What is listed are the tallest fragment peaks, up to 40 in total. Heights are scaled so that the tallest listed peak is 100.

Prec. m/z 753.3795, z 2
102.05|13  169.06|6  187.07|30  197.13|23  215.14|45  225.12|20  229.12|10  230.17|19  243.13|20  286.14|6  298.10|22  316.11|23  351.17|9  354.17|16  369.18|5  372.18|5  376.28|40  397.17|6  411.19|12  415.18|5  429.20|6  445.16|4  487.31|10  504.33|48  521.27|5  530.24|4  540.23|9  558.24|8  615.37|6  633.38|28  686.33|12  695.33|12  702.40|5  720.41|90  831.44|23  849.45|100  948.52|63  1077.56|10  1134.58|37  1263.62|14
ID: ELEGEVESEQK[TMT6plex]
Probability correct: 99%
Alternatives: none
Modifications: a TMT 6/10/11-plex tag on K11; Elemental formula: C60[13C]4H105N14[15N]O26; Precursor error: -1.0 ppm; Explained intensity: 91%; Cleavages seen: 9 of 10; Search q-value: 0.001; Protein match: Myosin-2 (Myh2, G3UW82); Position in protein: 1828-1838; Taxon: Mus musculus; Observed mass: 1504.744 Da
Ion assignments:
* 102.05 = a1
* 169.06 = int. EG-H2O
* 187.07 = int. EG
* 215.14 = a2
* 225.12 = b2-H2O
* 229.12 = int. EV
* 230.17 = intact tag
* 243.13 = b2
* 286.14 = int. GEV
* 298.10 = int. EGE-H2O
* 316.11 = int. EGE
* 354.17 = b3-H2O
* 372.18 = b3
* 376.28 = y1
* 411.19 = b4-H2O
* 415.18 = int. EGEV
* 429.20 = b4
* 487.31 = y2-NH3
* 504.33 = y2
* 530.24 = a5
* 540.23 = b5-H2O
* 558.24 = b5
* 615.37 = y3-H2O
* 633.38 = y3
* 702.40 = y4-H2O
* 720.41 = y4
* 831.44 = y5-H2O
* 849.45 = y5
* 948.52 = y6
* 1077.56 = y7
* 1134.58 = y8
* 1263.62 = y9

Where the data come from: Source species: Mus musculus. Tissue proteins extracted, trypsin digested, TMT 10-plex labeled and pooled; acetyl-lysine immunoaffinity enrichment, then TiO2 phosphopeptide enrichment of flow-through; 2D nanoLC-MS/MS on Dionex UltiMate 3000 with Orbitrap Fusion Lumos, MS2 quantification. Recorded for this sample: strain: C57BL/6J; material: quadriceps muscle; extract: TiO2 phosphopeptide enrichment (acetyl-lysine flow-through); sex: female; mixed groups: young, aged, aged + Corylin, pooled reference. Digestion protease: trypsin. Instrument for these spectra: Orbitrap Fusion Lumos.